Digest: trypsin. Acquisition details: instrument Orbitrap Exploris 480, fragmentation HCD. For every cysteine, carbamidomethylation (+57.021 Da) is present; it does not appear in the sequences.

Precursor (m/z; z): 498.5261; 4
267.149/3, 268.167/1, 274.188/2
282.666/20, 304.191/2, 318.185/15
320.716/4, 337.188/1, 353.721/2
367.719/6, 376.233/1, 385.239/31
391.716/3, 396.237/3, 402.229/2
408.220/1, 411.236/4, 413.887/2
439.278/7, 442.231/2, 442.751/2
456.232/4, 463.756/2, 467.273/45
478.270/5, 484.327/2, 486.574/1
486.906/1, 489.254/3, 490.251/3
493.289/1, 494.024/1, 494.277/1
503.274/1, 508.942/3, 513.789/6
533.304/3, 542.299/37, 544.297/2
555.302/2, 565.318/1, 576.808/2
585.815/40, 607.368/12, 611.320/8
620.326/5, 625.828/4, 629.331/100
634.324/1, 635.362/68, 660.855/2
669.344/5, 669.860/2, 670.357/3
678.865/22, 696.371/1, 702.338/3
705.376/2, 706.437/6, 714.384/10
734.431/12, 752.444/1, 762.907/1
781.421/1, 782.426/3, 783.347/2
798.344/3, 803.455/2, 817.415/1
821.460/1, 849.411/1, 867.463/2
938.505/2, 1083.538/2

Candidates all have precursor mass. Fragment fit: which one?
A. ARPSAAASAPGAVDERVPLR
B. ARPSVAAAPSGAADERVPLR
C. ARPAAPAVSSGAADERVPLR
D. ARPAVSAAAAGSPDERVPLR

Which one? C, ARPAAPAVSSGAADERVPLR.

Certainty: 0.99
Ions assigned: [(629.331, "y12²⁺"), (635.362, "b7"), (467.273, "b5"), (585.815, "y11²⁺"), (542.299, "y10²⁺"), (385.239, "y6²⁺"), (678.865, "y13²⁺"), (282.666, "b6²⁺"), (318.185, "b7²⁺"), (607.368, "a7"), (734.431, "b8"), (714.384, "y14²⁺"), (439.278, "a5"), (367.719, "b8²⁺"), (513.789, "y9²⁺"), (706.437, "a8"), (620.326, "y12-H2O²⁺"), (478.270, "y8²⁺"), (320.716, "y5²⁺"), (411.236, "b9²⁺"), (670.357, "y13-NH3²⁺"), (508.942, "y15³⁺"), (396.237, "b4"), (402.229, "b9-H2O²⁺"), (867.463, "y7-NH3"), (669.860, "y13-H2O²⁺"), (803.455, "b9-H2O"), (938.505, "y8-NH3"), (576.808, "y11-H2O²⁺"), (442.751, "y7²⁺"), (484.327, "y4"), (705.376, "y14-H2O²⁺"), (442.231, "int. PAVSS"), (268.167, "int. PAV"), (752.444, "y6-NH3"), (376.233, "y6-H2O²⁺"), (494.277, "precursor-H2O⁴⁺ iso1"), (494.024, "precursor-H2O⁴⁺"), (337.188, "int. PAAP"), (762.907, "y15²⁺"), (821.460, "b9")]